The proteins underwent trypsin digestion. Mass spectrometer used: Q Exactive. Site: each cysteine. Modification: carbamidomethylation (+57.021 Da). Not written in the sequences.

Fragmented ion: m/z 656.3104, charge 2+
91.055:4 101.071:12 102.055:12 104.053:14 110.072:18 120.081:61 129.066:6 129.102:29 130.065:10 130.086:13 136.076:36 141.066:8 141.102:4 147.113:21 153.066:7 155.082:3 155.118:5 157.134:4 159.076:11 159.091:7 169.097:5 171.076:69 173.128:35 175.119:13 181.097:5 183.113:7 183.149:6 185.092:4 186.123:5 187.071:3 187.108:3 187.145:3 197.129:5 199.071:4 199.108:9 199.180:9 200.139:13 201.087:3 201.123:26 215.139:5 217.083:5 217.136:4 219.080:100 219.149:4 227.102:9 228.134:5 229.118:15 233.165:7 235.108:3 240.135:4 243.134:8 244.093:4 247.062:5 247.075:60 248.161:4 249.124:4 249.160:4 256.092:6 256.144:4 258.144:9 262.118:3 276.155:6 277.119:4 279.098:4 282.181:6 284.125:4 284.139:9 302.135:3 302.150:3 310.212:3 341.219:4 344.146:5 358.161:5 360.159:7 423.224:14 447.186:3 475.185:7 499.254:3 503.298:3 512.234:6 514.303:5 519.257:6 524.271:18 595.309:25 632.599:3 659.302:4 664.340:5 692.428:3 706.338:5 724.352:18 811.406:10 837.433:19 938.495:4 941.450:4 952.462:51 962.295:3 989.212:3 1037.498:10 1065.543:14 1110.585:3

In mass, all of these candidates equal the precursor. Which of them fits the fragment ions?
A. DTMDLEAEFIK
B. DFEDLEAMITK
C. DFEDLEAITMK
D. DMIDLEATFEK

D; DMIDLEATFEK. Count of matched b and y ions: 2 for A, 2 for B, 1 for C and 12 for D.

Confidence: firm, 99%
Labelled peaks:
imm. E: 102.055
imm. M: 104.053
imm. F: 120.081
y1-H2O: 129.102
y1-NH3: 130.086
y1: 147.113
int(EA): 201.087
int(ID-CO): 201.123
int(LE-CO): 215.139
a2: 219.080
int(ID): 229.118
int(LE): 243.134
b2: 247.075
int(TF): 249.124
y2-H2O: 258.144
y2: 276.155
int(FE): 277.119
int(EAT-H2O): 284.125
int(EAT): 302.135
int(DLE): 358.161
b3: 360.159
y3: 423.224
b4: 475.185
y4: 524.271
y5: 595.309
y6-H2O: 706.338
y6: 724.352
y7: 837.433
y8: 952.462
y9: 1065.543